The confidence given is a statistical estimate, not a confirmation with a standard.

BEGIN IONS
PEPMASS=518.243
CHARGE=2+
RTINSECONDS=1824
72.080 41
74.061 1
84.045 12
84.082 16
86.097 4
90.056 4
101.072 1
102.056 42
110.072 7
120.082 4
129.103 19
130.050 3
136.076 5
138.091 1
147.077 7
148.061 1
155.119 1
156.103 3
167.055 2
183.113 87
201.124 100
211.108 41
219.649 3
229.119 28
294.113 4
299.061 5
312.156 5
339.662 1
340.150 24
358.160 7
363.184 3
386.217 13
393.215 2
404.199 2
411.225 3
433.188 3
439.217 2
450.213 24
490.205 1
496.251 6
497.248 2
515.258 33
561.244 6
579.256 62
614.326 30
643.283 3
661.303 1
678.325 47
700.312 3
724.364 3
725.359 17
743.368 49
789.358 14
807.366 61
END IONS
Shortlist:
1. EVEVERM[Oxidation]GA 99%
PTMs: oxidation on M7
Molecular formula: C41H70N12O17S
Monoisotopic mass: 1034.4703 Da
Matched intensity: 76%
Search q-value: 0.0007
Protein match: Coiled-coil alpha-helical rod protein 1 (CCHCR1, Q8TD31)
Organism: Homo sapiens
Order not shown by the fragments: E1-V2
Assignments: 201.124: a2, 579.256: y5, 807.366: y7, 743.368: y7-CH4SO, 678.325: y6, 102.056: a1, 72.080: imm. V, 211.108: b2-H2O, 515.258: y5-CH4SO, 614.326: y6-CH4SO, 229.119: b2, 340.150: b3-H2O, 450.213: y4, 789.358: y7-H2O, 386.217: y4-CH4SO, 84.045: imm. E-H2O, 358.160: b3, 147.077: y2, 561.244: y5-H2O, 90.056: y1, 294.113: y3, 433.188: y4-NH3, 724.364: b6-H2O, 439.217: b4-H2O, 339.662: y6^2, 490.205: internal ERM[Oxidation]G, 661.303: y6-NH3

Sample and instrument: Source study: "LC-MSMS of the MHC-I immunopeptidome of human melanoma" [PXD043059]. This one is from Homo sapiens. Sample details: extract: MHC class I immunoprecipitated peptides. Sample preparation did not include digestion with a protease. Which instrument? orbitrap.